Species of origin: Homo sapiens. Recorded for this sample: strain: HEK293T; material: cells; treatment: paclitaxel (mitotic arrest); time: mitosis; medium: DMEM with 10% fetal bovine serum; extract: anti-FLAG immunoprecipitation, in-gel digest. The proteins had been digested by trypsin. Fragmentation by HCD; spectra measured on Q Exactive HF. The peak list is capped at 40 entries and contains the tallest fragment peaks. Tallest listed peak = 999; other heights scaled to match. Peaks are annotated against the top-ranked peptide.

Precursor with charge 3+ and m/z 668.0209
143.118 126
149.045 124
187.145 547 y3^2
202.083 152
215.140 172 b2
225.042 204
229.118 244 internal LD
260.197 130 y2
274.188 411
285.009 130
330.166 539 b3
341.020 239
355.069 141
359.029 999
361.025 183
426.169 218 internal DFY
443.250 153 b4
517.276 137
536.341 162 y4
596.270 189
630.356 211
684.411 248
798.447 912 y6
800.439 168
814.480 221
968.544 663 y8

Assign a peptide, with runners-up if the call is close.
1. TLDLIDEAYGLDFYILK | 99%

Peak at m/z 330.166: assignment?
The identity of the m/z 330.166 peak is b3: the first 3 residues (TLD), charge 1+.

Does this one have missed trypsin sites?
None.